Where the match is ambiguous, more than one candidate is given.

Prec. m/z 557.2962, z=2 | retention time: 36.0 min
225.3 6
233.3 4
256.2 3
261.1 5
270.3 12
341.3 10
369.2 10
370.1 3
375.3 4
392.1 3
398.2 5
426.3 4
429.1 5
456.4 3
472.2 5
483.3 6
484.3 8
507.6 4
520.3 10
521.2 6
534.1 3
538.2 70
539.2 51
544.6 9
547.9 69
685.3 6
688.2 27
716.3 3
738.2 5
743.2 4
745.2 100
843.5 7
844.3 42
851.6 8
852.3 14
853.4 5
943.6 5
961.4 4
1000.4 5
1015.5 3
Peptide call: IGVVGGSDFEK[Label:13C(6)]
Match probability: 99%
PTMs: a heavy SILAC label on K11 | Molecular formula: C43[13C]6H78N12O17 | Monoisotopic mass: 1112.5809 Da | Precursor mass error: -2.8 ppm | Share of listed intensity explained: 56% | Protein match: Phosphomannomutase 2 (Pmm2, Q9Z2M7) | Protein's organism: Mus musculus | Observed mass: 1112.578 Da
Peaks accounted for:
745.2 y7
547.9 precursor-H2O²⁺
844.3 y8
688.2 y6
270.3 b3
341.3 a4
369.2 b4
685.3 b8
483.3 b6
398.2 a5
472.2 y9²⁺
429.1 y3
1000.4 y10
426.3 b5
961.4 b10
370.1 b4 iso1

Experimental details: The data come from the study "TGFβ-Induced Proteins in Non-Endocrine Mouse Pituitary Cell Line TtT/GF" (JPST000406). Origin (species): Mus musculus. Experimental condition: strain: TtT/GF; material: cultured cells; silac mix: vehicle (light) and TGFβ (heavy); fraction: fraction 4. The proteins had been digested by trypsin. MS instrument: LTQ Orbitrap. Fragment tolerance: 0.5 m/z.